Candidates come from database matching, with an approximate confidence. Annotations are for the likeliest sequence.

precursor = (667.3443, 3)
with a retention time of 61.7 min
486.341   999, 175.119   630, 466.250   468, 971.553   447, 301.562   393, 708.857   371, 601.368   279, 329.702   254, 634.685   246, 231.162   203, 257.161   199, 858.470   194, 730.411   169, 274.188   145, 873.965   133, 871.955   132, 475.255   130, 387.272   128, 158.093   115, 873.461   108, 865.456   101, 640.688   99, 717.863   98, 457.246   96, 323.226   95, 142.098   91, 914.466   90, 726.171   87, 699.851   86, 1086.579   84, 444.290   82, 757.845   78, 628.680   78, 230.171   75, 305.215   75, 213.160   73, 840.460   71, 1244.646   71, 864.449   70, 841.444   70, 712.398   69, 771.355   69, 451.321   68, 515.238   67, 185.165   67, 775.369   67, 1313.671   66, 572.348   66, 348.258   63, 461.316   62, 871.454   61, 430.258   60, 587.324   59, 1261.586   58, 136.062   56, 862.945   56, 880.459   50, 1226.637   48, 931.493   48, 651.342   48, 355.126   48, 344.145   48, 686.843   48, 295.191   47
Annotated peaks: y1 = 175.119 | y2 = 274.188 | y3 = 387.272 | y4 = 486.341 | y5 = 601.368 | y6 = 730.411 | y7 = 858.470 | y8 = 971.553 | y9 = 1086.579 | y11 = 1244.646 | b1 = 461.316 | b1^2 = 231.162 | b2^2 = 295.191 | b6^2 = 515.238 | b10^2 = 757.845 | y1-17 = 158.093 | y2-17 = 257.161 | y6-18 = 712.398 | y7-18 = 840.460 | y7-17 = 841.444 | y11-18 = 1226.637 | y12-98 = 1313.671 | b2-17 = 572.348 | b3-98^2 = 329.702 | b6-98 = 931.493 | b6-98^2 = 466.250 | b9-98^2 = 651.342 | b10-98^2 = 708.857 | p-98^3 = 634.685 | internal VI-28 = 185.165 | internal VI = 213.160 | internal EDV = 344.145 | whole tag = 305.215
Candidate peptides:
1. (tmtpro)-RQS(ph)GTDLQEDVIVR: 98%
PTMs: a TMTpro tag on the N-terminus and phosphorylation on S3 | Formula: C74[13C]7H140N23[15N]2O31P | Monoisotopic mass: 1999.0060 Da | Explained intensity: 68% | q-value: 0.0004 | Organism: Mus musculus | Observed mass: 1999.011 Da | Order taken from the database: G4-T5

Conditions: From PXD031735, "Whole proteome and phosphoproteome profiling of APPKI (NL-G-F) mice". The origin of the sample is Mus musculus. Sample details: material: brain. Protease used: trypsin. Precursors were fragmented using HCD; instrument: Q Exactive HF.